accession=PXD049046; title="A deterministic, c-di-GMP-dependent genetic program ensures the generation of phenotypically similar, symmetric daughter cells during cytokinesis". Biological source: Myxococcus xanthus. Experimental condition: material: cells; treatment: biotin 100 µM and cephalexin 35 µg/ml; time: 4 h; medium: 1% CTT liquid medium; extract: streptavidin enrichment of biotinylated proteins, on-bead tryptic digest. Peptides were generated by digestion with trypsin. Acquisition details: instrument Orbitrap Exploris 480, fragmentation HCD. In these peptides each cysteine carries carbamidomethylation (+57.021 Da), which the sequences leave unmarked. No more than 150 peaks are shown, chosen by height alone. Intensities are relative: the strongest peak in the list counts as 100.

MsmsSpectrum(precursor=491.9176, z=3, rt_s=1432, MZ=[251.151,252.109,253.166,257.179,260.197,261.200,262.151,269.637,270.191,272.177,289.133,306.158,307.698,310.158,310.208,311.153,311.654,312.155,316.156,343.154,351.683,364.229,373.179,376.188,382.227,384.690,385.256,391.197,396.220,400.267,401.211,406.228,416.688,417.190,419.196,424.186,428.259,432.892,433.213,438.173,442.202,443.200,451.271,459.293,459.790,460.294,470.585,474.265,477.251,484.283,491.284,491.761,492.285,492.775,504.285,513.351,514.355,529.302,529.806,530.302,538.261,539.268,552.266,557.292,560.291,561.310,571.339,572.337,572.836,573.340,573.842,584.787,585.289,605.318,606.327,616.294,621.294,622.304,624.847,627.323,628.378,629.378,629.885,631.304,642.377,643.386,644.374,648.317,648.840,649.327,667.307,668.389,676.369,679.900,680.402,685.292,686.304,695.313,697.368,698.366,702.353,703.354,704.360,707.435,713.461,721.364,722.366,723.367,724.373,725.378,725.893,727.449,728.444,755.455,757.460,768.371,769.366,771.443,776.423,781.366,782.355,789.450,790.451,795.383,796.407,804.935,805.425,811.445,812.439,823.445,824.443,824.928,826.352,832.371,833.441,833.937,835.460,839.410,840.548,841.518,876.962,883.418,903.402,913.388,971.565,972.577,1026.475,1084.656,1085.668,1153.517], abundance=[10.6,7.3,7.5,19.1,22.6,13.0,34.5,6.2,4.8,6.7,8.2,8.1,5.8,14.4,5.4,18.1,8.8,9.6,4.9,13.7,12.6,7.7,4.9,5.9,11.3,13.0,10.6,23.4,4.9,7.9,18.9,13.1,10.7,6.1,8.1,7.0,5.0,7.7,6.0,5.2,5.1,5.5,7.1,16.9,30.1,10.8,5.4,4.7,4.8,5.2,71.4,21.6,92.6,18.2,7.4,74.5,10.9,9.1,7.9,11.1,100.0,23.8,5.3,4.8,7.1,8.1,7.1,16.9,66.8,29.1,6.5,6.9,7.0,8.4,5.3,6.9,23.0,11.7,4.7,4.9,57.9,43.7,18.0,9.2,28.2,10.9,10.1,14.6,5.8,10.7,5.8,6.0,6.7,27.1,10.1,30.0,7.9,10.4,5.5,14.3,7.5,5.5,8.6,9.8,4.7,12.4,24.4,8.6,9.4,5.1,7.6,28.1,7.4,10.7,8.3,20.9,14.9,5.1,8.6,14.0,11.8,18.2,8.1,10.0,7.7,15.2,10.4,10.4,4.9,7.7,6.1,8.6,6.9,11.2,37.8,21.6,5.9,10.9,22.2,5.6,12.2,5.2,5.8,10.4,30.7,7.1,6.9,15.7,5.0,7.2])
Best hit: IKDTLAFM(ox)FESR
Assignment confidence: almost certain
Other contenders: none
Formula: C66H104N16O20S; Theoretical neutral mass: 1472.7334 Da; Error: -1.6 ppm; Intensity explained: 21%; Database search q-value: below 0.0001; Protein match: Homogentisate 1,2-dioxygenase (hmgA, Q1D8L9); Observed mass: 1472.731 Da; Order taken from the database: I1-L5, S11-R12
Peak assignments: 262.151 y(2); 269.637 y(4) 2+; 311.153 y(5)-CH4SO 2+; 311.654 y(5)-CH4SO 2+ M+1; 343.154 y(5) 2+; 373.179 y(3)-H2O; 384.690 y(6)-CH4SO 2+; 391.197 y(3); 416.688 y(6) 2+; 417.190 y(6) 2+ M+1; 443.200 y(7)-H2O 2+; 470.585 parent-CH4SO 3+; 538.261 y(4); 539.268 y(4) M+1; 571.339 b(5); 642.377 b(6); 643.386 b(6) M+1; 685.292 y(5); 768.371 y(6)-CH4SO; 771.443 b(7)-H2O; 789.450 b(7); 790.451 b(7) M+1; 832.371 y(6); 839.410 y(7)-CH4SO; 903.402 y(7)